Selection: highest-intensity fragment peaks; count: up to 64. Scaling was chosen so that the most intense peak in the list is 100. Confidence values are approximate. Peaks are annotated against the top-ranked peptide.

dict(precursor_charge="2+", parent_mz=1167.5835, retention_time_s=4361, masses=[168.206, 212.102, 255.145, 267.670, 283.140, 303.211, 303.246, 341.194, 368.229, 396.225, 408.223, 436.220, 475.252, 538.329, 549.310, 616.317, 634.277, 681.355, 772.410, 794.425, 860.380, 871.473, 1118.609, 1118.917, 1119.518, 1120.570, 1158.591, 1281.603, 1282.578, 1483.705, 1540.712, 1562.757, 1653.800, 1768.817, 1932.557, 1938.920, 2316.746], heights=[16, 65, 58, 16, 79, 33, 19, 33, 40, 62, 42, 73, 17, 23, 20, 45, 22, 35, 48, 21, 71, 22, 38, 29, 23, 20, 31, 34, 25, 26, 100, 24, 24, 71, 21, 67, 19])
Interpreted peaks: 341.19 is y3, 616.32 is y5, 772.41 is y7, 871.47 is y8, 1281.60 is y11, 1483.71 is y13, 1540.71 is y14, 1653.80 is y15, 1768.82 is y16, 1938.92 is y18, 212.10 is b2, 283.14 is b3, 396.23 is b4, 681.36 is b7, 794.43 is b8, 1562.76 is b15, 255.15 is a3, 368.23 is a4, 1158.59 is prec-H2O²⁺
Leading candidate: (cam)-GPAIGIDLGTTYSC(cam)VGVFQHGK [55%]; anything else [45%]

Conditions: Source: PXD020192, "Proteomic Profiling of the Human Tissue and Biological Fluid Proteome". Biological source: Homo sapiens. Digestion protease: trypsin. These are HCD spectra acquired on Q Exactive HF.